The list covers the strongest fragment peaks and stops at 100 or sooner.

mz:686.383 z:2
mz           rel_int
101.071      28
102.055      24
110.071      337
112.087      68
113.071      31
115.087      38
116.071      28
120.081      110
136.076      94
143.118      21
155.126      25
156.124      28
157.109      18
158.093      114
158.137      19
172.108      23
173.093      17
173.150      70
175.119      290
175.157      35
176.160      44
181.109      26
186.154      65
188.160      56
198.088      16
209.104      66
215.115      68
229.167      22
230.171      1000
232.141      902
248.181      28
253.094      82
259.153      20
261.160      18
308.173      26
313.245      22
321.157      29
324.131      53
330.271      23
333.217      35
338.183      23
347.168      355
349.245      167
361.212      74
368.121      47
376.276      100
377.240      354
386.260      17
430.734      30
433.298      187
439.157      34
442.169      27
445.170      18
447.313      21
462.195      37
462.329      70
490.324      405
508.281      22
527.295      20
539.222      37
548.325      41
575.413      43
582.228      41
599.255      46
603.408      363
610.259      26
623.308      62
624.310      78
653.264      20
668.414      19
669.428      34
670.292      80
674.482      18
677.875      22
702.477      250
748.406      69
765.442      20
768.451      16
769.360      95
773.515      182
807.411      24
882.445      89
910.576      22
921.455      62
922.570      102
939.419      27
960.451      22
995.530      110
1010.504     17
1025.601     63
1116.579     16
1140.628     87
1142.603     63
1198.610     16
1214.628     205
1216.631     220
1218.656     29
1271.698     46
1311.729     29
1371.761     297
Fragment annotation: 110.071 (immonium H), 112.087 (immonium R-NH3), 120.081 (immonium F), 157.109 (y1-H2O), 158.093 (y1-NH3), 175.119 (y1), 181.109 (int AH-CO), 209.104 (int AH), 215.115 (y2-NH3), 230.171 (tag ion), 232.141 (y2), 253.094 (int HD), 308.173 (int VAH), 324.131 (int AHD), 347.168 (y3), 349.245 (a1), 368.121 (int HDD), 377.240 (b1), 439.157 (int AHDD), 445.170 (y4-NH3), 462.195 (y4), 462.329 (a2), 490.324 (b2), 575.413 (a3), 582.228 (y5-NH3), 599.255 (y5), 603.408 (b3), 653.264 (y6-NH3), 670.292 (y6), 674.482 (a4), 677.875 (precursor-NH3²⁺), 702.477 (b4), 769.360 (y7), 773.515 (b5), 882.445 (y8), 910.576 (b6), 995.530 (y9), 1025.601 (b7), 1140.628 (b8), 1371.761 (precursor)
Candidate: [TMT6plex]-FLIVAHDDGR
Match confidence: 99%
Modifications: a TMT 6/10/11-plex tag on the N-terminus
Formula: C59[13C]4H99N16[15N]O17
Calculated monoisotopic mass: 1370.7509 Da
Share of listed intensity explained: 71%
Bond coverage: 9 of 9
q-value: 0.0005
From protein: Fascin (FSCN1, Q16658)
Residues: 91-100
Observed mass: 1370.751 Da
Stretches of unproven order: none

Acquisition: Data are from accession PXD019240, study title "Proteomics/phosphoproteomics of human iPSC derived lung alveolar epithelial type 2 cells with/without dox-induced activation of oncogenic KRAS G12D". Species of origin: Homo sapiens. Recorded for this sample: strain: iPSC line with NKX2-1 GFP and SFTPC tdTomato reporters; material: iPSC-derived alveolar epithelial type 2 cells; genotype: doxycycline-inducible KRAS G12D in AAVS1; extract: whole proteome; tmt mix: doxycycline vs vehicle. Digestion was done with trypsin. Spectra were acquired on Q Exactive HF-X. Peaks come from MaxQuant's processed lists, in which most multiply charged fragments are given as 1+.